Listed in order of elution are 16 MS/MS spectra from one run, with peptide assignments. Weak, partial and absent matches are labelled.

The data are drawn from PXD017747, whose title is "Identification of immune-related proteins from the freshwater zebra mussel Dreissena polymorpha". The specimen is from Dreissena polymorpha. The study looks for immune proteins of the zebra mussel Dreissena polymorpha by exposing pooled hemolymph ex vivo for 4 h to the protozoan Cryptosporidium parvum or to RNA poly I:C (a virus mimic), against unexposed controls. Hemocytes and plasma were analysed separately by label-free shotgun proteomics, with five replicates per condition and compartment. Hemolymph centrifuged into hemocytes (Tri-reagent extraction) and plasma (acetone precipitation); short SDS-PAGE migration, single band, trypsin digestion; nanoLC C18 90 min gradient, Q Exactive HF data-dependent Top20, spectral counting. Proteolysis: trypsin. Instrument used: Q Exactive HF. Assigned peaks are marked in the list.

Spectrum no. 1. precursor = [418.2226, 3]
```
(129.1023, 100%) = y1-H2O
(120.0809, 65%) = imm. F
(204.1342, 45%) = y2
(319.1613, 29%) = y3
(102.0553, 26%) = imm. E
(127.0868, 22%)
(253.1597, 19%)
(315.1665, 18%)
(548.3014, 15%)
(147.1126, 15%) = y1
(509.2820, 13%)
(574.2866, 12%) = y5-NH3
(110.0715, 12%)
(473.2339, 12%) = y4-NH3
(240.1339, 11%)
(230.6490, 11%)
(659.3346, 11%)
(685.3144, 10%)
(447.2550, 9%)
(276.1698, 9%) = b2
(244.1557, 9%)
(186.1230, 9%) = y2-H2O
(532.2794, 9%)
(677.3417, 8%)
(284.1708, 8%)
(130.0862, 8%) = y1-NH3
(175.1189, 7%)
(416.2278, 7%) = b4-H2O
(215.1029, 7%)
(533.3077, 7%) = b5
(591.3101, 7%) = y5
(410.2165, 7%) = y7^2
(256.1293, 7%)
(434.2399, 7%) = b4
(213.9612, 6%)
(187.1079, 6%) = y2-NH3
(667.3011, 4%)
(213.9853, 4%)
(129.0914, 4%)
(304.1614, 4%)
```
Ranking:
1. FKGTVETK[+43.0058]DGK (prob. 0.45)
Precursor neutral mass: 1251.646 Da

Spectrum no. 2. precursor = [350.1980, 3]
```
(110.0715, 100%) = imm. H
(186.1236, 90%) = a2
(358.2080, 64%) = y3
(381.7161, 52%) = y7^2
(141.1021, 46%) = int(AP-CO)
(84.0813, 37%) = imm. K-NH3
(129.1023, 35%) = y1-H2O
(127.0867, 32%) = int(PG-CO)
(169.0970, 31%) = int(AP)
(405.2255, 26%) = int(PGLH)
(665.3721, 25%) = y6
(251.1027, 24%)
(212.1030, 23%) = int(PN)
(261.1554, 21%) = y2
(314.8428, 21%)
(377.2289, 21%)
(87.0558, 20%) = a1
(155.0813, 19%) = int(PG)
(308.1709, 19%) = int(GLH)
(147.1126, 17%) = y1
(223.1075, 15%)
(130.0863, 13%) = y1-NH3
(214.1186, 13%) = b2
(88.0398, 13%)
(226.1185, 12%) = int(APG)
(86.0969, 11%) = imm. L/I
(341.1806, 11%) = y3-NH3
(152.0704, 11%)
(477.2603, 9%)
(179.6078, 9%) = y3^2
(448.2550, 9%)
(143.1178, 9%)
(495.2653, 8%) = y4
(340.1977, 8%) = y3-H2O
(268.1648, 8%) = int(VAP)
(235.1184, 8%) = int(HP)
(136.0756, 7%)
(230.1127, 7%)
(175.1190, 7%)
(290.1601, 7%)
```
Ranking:
1. NVAPGLHPNK via the M+2 peak (prob. 0.99)
Backbone bonds with an ion: 7 of 9
Precursor neutral mass: 1047.572 Da (M+2 peak)

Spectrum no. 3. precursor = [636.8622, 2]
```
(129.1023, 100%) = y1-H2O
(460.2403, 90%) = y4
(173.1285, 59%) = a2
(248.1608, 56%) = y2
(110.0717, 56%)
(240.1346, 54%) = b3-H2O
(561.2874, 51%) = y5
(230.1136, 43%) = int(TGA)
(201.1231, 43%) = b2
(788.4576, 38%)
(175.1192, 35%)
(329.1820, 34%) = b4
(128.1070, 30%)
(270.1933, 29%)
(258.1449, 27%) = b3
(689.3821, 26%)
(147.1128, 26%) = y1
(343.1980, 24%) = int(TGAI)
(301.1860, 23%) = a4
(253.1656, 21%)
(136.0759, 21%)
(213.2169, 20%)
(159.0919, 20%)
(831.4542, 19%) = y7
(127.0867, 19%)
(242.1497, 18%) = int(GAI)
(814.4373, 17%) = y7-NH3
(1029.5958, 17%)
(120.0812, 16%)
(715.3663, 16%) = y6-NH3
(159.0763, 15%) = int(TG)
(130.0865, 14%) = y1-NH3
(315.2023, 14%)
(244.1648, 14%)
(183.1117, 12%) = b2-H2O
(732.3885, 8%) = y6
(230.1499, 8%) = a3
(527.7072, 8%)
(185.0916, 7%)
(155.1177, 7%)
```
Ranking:
1. VTGAIVK[+43.0058]TPDTK (prob. 0.90)
Mass error: +1.0 ppm
Backbone bonds with an ion: 9 of 11
Precursor neutral mass: 1271.710 Da

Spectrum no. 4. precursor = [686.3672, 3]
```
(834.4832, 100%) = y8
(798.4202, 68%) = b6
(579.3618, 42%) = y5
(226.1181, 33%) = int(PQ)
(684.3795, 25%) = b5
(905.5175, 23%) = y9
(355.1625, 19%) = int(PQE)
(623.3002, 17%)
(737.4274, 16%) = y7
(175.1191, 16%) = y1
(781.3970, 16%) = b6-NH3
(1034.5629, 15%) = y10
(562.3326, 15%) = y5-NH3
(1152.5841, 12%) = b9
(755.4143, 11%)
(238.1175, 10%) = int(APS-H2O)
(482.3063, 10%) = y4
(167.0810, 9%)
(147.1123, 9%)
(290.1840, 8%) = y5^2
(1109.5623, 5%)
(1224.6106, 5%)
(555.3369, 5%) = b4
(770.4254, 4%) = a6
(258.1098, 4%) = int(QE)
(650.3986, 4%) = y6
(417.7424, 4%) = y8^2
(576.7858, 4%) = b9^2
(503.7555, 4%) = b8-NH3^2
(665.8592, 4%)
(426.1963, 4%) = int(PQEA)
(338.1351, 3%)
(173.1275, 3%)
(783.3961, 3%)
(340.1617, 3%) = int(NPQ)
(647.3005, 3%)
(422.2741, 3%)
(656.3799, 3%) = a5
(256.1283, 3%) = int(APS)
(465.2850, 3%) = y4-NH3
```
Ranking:
1. RK[+43.0058]NIENPQEAPSAPPPIR (prob. 0.85)
Mass error: -0.8 ppm
Backbone bonds with an ion: 11 of 17
Precursor neutral mass: 2056.080 Da

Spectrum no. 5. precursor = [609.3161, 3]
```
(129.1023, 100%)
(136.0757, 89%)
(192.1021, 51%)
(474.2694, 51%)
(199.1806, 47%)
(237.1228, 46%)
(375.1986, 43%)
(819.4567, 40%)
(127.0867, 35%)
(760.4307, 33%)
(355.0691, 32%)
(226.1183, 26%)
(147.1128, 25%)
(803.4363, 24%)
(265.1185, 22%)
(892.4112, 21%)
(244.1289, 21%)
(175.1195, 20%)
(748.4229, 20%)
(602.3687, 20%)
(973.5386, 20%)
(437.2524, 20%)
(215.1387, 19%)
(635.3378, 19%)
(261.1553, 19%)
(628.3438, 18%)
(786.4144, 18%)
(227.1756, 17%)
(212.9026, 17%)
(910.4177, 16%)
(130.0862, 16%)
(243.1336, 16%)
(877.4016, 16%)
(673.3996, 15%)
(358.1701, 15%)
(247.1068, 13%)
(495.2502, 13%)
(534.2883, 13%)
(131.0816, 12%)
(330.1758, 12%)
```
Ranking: no confident match
Precursor neutral mass: 1824.926 Da

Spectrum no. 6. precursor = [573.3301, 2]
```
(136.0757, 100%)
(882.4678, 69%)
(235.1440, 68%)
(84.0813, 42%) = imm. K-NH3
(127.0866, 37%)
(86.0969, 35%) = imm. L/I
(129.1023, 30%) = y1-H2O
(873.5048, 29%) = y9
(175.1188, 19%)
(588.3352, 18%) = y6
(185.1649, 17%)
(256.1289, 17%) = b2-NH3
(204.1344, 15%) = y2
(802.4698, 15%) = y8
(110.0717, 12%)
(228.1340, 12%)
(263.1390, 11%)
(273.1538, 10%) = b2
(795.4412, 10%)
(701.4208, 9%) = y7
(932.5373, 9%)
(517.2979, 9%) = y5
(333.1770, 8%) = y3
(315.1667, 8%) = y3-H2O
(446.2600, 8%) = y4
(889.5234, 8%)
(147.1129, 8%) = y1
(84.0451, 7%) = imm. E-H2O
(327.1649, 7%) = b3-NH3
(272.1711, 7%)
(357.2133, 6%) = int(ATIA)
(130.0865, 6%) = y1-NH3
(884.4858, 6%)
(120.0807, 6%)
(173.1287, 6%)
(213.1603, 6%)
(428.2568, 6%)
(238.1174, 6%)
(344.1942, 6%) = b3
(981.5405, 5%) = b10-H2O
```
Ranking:
1. TK[+43.0058]ATIAALEGK (prob. 0.80)
2. [+43.0058]-TKATIAALEGK (prob. 0.05)
Localization is not certain.
Precursor neutral mass: 1144.646 Da

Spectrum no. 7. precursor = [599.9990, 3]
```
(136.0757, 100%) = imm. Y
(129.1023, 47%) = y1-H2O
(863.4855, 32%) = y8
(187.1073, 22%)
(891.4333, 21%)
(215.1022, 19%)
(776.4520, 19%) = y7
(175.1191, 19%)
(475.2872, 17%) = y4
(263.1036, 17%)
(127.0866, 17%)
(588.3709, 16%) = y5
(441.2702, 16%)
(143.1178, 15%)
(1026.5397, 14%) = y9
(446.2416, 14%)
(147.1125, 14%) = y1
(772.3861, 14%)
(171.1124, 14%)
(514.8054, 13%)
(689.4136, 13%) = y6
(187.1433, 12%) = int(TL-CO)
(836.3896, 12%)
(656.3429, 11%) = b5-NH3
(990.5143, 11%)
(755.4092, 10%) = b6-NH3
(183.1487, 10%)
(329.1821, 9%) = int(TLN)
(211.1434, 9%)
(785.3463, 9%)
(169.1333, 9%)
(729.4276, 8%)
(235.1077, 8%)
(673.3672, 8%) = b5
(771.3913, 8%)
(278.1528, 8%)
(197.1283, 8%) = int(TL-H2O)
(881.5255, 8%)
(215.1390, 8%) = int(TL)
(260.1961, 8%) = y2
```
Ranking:
1. IKEK[+43.0058]MVYSSTLNTLK (prob. 0.45)
2. IK[+43.0058]EKMVYSSTLNTLK (prob. 0.40)
3. [+43.0058]-IKEKMVYSSTLNTLK (prob. 0.05)
Localization is not certain.
Precursor neutral mass: 1796.975 Da

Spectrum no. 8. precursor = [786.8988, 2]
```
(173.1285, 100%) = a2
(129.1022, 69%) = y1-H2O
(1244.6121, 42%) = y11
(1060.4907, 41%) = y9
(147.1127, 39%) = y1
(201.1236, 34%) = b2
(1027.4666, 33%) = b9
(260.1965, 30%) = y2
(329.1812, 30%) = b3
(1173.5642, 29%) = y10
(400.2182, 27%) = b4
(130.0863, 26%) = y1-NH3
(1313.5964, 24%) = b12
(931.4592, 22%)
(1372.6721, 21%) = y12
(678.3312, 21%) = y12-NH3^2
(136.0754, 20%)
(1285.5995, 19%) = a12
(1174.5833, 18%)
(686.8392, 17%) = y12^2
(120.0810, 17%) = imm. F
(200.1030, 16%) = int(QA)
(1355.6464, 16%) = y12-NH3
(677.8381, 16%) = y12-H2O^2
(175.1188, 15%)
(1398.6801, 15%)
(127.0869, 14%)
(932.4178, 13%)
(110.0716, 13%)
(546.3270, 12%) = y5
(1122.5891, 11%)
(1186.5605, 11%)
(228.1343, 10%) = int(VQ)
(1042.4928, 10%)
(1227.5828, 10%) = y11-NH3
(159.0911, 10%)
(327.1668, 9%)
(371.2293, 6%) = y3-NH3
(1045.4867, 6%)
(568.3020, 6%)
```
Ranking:
1. TVQAIETFDASQLK + a sodium ion in place of a proton (+21.982 Da) (site open) (prob. 0.90)
Precursor neutral mass: 1571.783 Da

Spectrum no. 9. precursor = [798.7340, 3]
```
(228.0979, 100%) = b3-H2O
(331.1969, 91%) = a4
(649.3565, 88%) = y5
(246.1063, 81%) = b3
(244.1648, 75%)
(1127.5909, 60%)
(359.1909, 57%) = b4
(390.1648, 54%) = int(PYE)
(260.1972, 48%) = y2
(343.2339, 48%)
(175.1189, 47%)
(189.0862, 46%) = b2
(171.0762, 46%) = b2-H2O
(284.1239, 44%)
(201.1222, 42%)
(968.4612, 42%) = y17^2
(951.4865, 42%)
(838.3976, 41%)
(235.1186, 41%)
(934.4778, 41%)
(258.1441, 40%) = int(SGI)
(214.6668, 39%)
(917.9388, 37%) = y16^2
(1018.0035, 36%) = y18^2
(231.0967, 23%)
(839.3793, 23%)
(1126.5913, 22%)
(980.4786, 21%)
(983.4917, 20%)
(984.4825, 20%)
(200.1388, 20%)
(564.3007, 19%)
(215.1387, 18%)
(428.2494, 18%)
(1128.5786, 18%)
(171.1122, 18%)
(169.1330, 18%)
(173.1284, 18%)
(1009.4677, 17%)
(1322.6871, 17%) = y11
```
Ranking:
1. TSGIVTGGPWDSKQGC[+57.0215]LPYEIK via the M+1 peak (prob. 0.90)
Backbone bonds with an ion: 8 of 21
Precursor neutral mass: 2393.180 Da (M+1 peak)

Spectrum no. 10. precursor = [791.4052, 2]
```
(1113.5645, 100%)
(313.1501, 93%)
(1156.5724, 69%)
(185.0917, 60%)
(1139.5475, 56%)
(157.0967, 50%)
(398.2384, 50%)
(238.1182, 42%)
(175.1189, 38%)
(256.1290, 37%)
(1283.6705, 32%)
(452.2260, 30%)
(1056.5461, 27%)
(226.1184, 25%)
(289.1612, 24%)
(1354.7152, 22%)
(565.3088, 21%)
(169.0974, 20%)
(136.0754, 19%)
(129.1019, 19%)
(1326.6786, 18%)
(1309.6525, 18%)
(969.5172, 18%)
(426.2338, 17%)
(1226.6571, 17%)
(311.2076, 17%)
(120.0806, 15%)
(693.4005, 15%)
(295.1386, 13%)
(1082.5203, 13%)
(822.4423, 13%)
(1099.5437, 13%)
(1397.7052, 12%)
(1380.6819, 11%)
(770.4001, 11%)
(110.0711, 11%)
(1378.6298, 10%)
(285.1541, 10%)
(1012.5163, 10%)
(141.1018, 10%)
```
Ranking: no peptide assigned
Precursor neutral mass: 1580.796 Da

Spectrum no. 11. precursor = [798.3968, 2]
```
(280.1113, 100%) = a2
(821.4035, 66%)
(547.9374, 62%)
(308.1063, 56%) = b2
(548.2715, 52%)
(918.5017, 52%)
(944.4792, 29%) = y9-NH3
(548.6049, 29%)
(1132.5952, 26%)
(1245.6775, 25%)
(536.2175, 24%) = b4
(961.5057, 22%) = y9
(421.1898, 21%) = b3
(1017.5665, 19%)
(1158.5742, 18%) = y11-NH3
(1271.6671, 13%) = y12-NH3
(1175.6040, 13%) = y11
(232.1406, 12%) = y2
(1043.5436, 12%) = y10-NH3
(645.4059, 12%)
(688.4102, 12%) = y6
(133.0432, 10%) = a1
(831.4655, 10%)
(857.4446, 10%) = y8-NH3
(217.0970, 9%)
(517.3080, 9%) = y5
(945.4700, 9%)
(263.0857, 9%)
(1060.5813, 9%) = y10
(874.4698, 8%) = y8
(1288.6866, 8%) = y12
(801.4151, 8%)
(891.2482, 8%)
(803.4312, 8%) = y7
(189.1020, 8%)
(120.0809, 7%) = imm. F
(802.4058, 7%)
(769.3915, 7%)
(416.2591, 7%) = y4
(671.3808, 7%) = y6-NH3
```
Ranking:
1. C[+57.0215]FLDVSADK[+43.0058]TALGR (prob. 0.90)
Mass error: +1.1 ppm
Backbone bonds with an ion: 10 of 13
Precursor neutral mass: 1594.779 Da

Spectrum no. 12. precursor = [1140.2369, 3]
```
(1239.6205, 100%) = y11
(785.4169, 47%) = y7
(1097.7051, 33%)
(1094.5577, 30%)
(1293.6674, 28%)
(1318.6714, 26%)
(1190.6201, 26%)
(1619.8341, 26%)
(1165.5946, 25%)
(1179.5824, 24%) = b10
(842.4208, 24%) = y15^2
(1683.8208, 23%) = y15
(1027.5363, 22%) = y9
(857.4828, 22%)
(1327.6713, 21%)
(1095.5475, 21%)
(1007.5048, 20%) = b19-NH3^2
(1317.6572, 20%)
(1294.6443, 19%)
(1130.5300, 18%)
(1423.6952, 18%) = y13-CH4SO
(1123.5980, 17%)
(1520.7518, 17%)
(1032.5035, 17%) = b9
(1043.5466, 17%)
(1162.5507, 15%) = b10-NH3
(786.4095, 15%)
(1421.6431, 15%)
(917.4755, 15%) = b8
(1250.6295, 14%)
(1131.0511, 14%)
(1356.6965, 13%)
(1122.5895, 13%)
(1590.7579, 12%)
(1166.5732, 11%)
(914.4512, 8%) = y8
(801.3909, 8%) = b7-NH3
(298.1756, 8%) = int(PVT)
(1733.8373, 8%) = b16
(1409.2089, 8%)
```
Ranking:
1. QLHDQPVVDFPSSSPVPVTM[+15.9949]PDLEPEEIAAR via the M+2 peak (prob. 0.90)
Backbone bonds with an ion: 8 of 30
Precursor neutral mass: 3417.689 Da (M+2 peak)

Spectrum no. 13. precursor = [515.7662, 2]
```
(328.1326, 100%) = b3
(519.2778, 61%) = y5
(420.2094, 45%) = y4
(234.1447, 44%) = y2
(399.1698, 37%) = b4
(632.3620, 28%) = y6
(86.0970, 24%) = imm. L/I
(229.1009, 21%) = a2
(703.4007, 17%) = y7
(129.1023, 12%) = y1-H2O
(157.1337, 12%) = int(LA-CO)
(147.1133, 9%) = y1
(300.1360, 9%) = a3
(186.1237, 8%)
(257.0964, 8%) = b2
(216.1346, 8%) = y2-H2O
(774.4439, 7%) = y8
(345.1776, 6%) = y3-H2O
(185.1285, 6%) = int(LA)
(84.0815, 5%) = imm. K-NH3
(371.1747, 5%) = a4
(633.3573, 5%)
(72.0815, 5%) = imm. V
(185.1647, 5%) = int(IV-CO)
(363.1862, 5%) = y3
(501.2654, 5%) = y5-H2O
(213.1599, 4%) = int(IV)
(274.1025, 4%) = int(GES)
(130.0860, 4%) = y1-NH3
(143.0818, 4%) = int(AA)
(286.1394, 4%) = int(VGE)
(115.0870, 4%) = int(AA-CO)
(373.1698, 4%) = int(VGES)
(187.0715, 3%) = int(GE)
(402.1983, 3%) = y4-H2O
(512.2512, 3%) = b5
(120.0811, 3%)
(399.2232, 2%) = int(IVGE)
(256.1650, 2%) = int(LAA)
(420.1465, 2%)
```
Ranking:
1. C[+39.9949]LAAIVGESK (prob. 0.75)
Precursor neutral mass: 1029.518 Da

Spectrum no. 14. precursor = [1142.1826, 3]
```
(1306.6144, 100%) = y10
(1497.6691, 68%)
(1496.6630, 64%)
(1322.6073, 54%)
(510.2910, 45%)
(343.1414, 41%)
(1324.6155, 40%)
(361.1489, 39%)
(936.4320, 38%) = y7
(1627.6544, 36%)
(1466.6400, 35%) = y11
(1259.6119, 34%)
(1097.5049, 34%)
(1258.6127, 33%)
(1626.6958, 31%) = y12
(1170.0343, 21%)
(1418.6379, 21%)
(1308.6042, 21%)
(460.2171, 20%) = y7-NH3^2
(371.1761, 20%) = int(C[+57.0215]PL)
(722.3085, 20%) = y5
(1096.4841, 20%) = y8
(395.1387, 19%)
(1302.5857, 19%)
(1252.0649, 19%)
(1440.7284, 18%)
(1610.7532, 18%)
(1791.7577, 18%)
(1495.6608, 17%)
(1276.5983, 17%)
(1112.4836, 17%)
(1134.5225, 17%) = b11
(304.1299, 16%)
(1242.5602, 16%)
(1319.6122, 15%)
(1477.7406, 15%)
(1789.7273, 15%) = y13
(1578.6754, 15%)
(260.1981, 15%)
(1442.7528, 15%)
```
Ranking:
1. TLGGIQGSIC[+57.0215]M[+15.9949]DSIALYC[+57.0215]C[+57.0215]PLC[+57.0215]TLC[+57.0215]QMQR via the M+2 peak (prob. 0.90)
Backbone bonds with an ion: 8 of 28
Precursor neutral mass: 3423.526 Da (M+2 peak)

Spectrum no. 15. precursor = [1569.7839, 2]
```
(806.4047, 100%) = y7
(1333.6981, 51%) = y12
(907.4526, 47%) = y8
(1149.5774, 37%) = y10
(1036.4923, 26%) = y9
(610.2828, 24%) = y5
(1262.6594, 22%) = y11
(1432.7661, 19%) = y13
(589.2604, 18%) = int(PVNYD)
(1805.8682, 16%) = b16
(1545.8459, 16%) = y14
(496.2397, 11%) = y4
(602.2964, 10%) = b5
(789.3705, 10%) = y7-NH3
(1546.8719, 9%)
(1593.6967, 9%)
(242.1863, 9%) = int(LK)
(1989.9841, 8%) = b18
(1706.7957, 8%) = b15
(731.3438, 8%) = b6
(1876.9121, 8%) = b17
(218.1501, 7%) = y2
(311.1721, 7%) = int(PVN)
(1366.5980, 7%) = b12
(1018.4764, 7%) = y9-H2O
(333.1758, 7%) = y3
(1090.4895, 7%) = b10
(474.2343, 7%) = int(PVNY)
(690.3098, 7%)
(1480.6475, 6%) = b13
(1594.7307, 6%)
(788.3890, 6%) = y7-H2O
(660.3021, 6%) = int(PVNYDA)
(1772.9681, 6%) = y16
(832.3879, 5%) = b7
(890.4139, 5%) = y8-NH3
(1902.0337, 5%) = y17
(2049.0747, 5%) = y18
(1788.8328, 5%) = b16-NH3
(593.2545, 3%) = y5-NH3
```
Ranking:
1. AELKC[+57.0215]ETSGNFENLLVALLETPVNYDAK (prob. 0.75)
Precursor neutral mass: 3137.553 Da

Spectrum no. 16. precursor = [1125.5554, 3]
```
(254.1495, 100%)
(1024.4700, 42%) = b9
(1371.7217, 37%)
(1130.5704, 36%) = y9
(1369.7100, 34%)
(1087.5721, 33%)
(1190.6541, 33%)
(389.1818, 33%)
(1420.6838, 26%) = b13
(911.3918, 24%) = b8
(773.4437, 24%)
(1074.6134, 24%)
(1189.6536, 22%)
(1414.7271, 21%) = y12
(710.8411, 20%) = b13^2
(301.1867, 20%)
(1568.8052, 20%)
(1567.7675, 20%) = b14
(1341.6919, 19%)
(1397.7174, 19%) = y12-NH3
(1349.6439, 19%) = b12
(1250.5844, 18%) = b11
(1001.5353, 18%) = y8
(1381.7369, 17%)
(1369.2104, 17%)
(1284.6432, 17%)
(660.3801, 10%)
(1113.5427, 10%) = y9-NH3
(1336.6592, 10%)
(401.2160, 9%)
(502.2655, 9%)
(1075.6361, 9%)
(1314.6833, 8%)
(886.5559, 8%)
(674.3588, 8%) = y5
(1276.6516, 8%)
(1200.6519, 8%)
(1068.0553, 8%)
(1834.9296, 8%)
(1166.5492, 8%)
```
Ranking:
1. ILDGEMDHIPEVAFYMVGNIEEVVQK[+43.0058]AER (prob. 0.40)
Precursor neutral mass: 3373.644 Da